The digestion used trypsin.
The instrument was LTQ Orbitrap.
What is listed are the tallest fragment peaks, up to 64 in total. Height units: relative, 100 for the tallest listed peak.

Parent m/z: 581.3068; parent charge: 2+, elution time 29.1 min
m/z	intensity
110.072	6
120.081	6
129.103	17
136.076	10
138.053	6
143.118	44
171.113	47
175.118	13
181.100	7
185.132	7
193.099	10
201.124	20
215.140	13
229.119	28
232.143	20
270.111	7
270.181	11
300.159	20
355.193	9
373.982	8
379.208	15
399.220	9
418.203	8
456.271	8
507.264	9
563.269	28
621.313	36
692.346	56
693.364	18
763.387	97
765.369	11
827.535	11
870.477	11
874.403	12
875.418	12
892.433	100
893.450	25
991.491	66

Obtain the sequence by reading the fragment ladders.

The precursor's neutral mass is 1160.599 Da, given m/z 581.3068 and charge 2+.

y series from the C-terminal end, starting value H2O + H+ (19.018):
y1 175.118: +156.100 = R
y2 232.143: +57.025 = G
y3 379.208: +147.065 = F
y4 507.264: +128.056 = Q
y5 621.313: +114.049 = N
y6 692.346: +71.033 = A
y7 763.387: +71.041 = A
y8 892.433: +129.046 = E
y9 991.491: +99.058 = V
Interval from the last y ion to the full peptide (MH+): 170.12 = maybe A + V, or G + L/I; order not shown

The b ladder begins at 1.007 (a proton) and is read from the N-terminus:
b2 171.113: +170.106 = maybe A + V, or G + L/I; order not shown
b3 270.181: +99.068 = V
b4 399.220: +129.039 = E

The steps fix <170.106>VEAANQFGR, where a mass stands for residues that they leave open.

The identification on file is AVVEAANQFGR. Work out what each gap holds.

AV weighs 170.106, for the gap of 170.106.
Total: 1160.594 Da calculated, 1160.599 Da from the precursor.

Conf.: confident
Assignments:
- y8, 892.433
- y7, 763.387
- y9, 991.491
- y6, 692.346
- b2, 171.113
- a2, 143.118
- y5, 621.313
- int VE, 229.119
- int VE-CO, 201.124
- y2, 232.143
- y3, 379.208
- y1, 175.118
- y8-H2O, 874.403
- b3, 270.181
- y4, 507.264
- b4, 399.220
- immonium F, 120.081